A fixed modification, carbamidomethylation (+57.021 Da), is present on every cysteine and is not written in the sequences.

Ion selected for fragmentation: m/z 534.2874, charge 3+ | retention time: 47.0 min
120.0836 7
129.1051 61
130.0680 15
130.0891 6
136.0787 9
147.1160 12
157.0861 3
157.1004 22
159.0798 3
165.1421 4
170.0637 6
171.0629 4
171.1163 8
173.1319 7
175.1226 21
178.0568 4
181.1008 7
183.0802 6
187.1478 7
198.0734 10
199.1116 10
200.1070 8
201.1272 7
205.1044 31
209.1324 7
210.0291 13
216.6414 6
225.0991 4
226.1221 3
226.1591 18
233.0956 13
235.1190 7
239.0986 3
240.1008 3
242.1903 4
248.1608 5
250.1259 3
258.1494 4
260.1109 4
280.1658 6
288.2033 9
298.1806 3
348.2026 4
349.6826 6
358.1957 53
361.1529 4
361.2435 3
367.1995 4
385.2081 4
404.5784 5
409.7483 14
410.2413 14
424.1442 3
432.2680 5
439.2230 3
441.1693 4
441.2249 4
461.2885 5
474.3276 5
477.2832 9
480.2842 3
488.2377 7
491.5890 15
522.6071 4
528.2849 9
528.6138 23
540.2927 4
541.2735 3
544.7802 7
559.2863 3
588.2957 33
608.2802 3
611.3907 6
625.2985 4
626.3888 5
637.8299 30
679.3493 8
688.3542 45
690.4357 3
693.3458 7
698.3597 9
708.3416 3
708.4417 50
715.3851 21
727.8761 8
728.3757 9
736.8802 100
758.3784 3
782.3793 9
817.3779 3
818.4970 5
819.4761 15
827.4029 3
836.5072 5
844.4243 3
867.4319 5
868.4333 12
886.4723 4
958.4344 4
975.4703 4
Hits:
#1 KPTVSIMEPGETRR (99%)
Formula: C67H117N21O22S | Error: +0.1 ppm | Share of listed intensity explained: 40% | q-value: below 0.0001 | Protein match: Tripartite motif-containing protein 29 (TRIM29, Q14134) | Residues: 137-150 | Precursor neutral mass: 1599.840 Da
Ions assigned: 432.2680: y3 | 715.3851: y6 | 358.1957: y6++ | 844.4243: y7 | 975.4703: y8 | 488.2377: y8++ | 544.7802: y9++ | 588.2957: y10++ | 637.8299: y11++ | 688.3542: y12++ | 736.8802: y13++ | 491.5890: y13+++ | 626.3888: b6 | 886.4723: b8 | 698.3597: y6-NH3 | 349.6826: y6-NH3++ | 827.4029: y7-NH3 | 958.4344: y8-NH3 | 679.3493: y12-H2O++ | 727.8761: y13-H2O++ | 528.2849: prec-H2O+++ | 528.6138: prec-NH3+++ | 385.2081: internal-PTVS | 541.2735: internal-PGETR | 728.3757: y13-H2O++ 13C

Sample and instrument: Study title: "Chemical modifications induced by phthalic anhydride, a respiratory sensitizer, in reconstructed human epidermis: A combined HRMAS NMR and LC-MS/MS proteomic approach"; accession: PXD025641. Organism(s): Homo sapiens. Sample details: material: reconstructed human epidermis. Digest: trypsin. The spectra were recorded on Q Exactive HF.